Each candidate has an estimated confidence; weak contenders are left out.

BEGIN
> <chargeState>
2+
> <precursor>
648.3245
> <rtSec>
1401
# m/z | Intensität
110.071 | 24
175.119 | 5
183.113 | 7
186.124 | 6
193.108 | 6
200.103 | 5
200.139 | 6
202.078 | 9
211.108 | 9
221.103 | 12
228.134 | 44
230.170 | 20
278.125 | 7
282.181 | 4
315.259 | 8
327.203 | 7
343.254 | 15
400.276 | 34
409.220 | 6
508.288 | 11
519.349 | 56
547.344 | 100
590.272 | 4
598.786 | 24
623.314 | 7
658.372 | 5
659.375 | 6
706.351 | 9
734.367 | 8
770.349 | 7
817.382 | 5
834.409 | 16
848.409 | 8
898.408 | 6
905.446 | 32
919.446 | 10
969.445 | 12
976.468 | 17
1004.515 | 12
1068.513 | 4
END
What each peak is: y(1) = 175.119, y(3) = 409.220, y(4) = 508.288, y(5) = 623.314, y(6) = 770.349, y(7) = 898.408, y(8) = 969.445, y(9) = 1068.513, b(2) = 228.134, b(3) = 327.203, y(6)-CH4SO = 706.351, y(7)-CH4SO = 834.409, y(8)-CH4SO = 905.446, y(9)-CH4SO = 1004.515, b(2)-NH3 = 211.108, a(2) = 200.139
Sequence: LNVAQM(ox)DVFSR (almost certain, 99%)
Elemental formula: C55H90N16O18S; Matched intensity: 33%; Bonds covered: 8 of 10; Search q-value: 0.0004; Neutral mass: 1294.634 Da

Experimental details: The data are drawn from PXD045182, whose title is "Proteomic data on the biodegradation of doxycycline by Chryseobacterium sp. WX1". Species: Chryseobacterium sp. P567. The sample: strain: WX1; material: cells; time: 24 h; medium: doxycycline degradation medium. Proteins were digested with trypsin. Recorded with HCD fragmentation (instrument: Orbitrap Exploris 480).